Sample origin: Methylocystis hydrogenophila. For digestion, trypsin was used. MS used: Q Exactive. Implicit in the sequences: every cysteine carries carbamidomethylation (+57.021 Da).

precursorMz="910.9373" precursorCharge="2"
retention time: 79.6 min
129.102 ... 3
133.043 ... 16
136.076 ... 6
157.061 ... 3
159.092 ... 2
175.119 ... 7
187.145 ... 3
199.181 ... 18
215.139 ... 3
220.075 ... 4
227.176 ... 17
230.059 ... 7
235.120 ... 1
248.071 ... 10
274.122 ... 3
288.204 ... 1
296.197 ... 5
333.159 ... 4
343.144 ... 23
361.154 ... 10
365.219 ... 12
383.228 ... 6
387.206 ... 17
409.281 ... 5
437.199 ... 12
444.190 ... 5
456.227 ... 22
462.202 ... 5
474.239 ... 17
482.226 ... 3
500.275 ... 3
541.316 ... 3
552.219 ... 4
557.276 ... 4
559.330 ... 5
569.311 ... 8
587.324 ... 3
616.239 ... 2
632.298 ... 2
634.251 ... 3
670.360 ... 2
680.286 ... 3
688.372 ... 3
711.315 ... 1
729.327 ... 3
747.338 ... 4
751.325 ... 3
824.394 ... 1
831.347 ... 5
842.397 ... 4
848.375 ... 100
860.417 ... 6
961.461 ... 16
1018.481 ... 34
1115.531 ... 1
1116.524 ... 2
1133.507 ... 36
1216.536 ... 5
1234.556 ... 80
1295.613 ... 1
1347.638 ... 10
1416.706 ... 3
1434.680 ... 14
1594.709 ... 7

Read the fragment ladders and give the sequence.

The neutral mass is 1819.860 Da for the 2+ precursor at m/z 910.9373.

The y series goes from the C-terminus, and its starting value is water plus a proton (19.018):
y1 175.119: +156.101 = R
y3 437.199: +262.080 = possibly D + F, or D + M(+15.99), or M + M (order not shown)
y5 680.286: +243.087 = possibly D + Q, or E + N, or G + W (order not shown)
y6 751.325: +71.039 = A
y7 848.375: +97.050 = P
y8 961.461: +113.086 = L/I
y9 1018.481: +57.020 = G
y10 1133.507: +115.026 = D
y11 1234.556: +101.049 = T
y12 1347.638: +113.082 = L/I
y13 1434.680: +87.042 = S
y14 1594.709: +160.029 = C(+57.02)
Final y -> MH+: 226.16 = tentatively L/I + L/I

With a proton (1.007) as the starting point, the b ladder from the N-terminus reads:
b2 227.176: +226.169 = tentatively L/I + L/I
b3 387.206: +160.030 = C(+57.02)
b4 474.239: +87.033 = S
b5 587.324: +113.085 = L/I
b6 688.372: +101.048 = T
b8 860.417: +172.045 = possibly D + G (order not shown)

Combined: [226.169]CSLTDGLPA[243.087][262.080]R. These steps give only the mass of each gap. I and L are not distinguished.

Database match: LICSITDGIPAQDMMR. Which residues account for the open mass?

LI weighs 226.168, for the gap of 226.169.
QD weighs 243.086, for the gap of 243.087.
MM weighs 262.081, for the gap of 262.080.
Total: 1819.863 Da calculated, 1819.860 Da from the precursor.

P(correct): 0.99
Ion assignments:
ion	m/z
y1	175.119
y3	437.199
y5	680.286
y6	751.325
y7	848.375
y8	961.461
y9	1018.481
y10	1133.507
y11	1234.556
y12	1347.638
y13	1434.680
y14	1594.709
b2	227.176
b3	387.206
b4	474.239
b5	587.324
b6	688.372
b8	860.417
y7-NH3	831.347
y11-H2O	1216.536
b4-H2O	456.227
b5-H2O	569.311
b6-H2O	670.360
a2	199.181
a5	559.330
IT-CO internal	187.145
IT internal	215.139
CS-CO internal	220.075
CS-H2O internal	230.059
CS internal	248.071
IC internal	274.122
ICS-H2O internal	343.144
ICS internal	361.154
CSIT internal	462.202
imm. C(cam)	133.043